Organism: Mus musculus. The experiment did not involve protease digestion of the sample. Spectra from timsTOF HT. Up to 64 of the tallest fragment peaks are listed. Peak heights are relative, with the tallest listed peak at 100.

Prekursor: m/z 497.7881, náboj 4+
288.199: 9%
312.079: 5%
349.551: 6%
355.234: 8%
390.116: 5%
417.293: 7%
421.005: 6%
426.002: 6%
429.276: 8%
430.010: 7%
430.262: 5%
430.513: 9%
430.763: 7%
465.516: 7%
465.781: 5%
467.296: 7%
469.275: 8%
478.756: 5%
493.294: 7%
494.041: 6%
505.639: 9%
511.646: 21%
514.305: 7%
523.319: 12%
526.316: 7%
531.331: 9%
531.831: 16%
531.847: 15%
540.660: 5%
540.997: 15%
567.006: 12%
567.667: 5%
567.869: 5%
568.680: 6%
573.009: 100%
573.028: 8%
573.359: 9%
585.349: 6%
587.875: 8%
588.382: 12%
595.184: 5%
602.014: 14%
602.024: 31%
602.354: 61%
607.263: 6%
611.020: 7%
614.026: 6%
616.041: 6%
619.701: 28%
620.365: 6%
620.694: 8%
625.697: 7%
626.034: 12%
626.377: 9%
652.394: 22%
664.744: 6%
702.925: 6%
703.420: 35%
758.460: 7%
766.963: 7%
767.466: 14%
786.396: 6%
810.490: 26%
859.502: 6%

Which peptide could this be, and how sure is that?
[Acetyl]-AASPSKTEIQTIFKRLR
Match confidence: near certain, 99%

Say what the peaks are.
  573.009 y14(3+)
  602.354 y15(3+) iso1
  602.024 y15(3+)
  810.490 y13(2+)
  652.394 y10(2+)
  511.646 y12(3+)
  626.034 y16(3+) iso1
  430.513 y14(4+) iso2
  531.331 y8(2+)
  288.199 y2
  587.875 y9(2+)
  430.763 y14(4+) iso3
  625.697 y16(3+)
  766.963 y12(2+)
  758.460 y12-NH3(2+)
  430.010 y14(4+)
  467.296 y7(2+)
  493.294 parent-H2O(4+)
  702.925 y11(2+)
  430.262 y14(4+) iso1
  540.660 y13(3+)